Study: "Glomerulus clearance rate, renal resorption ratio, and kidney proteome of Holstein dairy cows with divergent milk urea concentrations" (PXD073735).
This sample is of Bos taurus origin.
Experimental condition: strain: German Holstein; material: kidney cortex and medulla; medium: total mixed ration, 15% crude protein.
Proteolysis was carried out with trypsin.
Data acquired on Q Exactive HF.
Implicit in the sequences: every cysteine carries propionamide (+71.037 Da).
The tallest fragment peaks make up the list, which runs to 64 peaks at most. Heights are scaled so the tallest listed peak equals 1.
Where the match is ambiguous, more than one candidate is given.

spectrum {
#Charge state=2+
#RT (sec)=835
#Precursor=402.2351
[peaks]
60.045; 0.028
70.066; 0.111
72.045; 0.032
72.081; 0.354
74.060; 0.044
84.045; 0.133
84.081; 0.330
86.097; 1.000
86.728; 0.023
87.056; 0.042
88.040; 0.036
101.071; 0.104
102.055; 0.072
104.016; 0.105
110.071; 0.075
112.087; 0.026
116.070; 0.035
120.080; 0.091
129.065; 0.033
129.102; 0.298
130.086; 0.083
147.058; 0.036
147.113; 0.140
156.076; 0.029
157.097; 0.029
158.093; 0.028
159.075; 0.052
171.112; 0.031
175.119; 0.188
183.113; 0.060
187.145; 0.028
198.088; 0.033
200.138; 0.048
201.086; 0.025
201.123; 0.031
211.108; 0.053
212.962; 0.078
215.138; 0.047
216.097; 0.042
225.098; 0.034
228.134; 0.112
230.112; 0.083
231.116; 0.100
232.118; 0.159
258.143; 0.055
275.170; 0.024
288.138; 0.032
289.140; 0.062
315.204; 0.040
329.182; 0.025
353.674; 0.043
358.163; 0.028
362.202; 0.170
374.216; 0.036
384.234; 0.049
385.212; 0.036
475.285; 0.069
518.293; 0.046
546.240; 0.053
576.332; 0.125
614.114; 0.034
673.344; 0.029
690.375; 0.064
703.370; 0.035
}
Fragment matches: 147.113: y1 | 275.170: y2 | 362.202: y3 | 475.285: y4 | 576.332: y5 | 690.375: y6 | 228.134: b2 | 329.182: b3 | 129.102: y1-H2O | 130.086: y1-NH3 | 258.143: y2-NH3 | 673.344: y6-NH3 | 211.108: b2-NH3 | 200.138: a2 | 60.045: imm. S | 74.060: imm. T | 84.045: imm. Q-NH3 | 84.081: imm. K-NH3 | 86.097: imm. L/I | 87.056: imm. N | 101.071: imm. Q
ID: LNTISQK
Certainty: 0.99
Mods: none; Elemental formula: C34H62N10O12; Error: +1.0 ppm; Explained intensity: 53%; Precursor neutral mass: 802.456 Da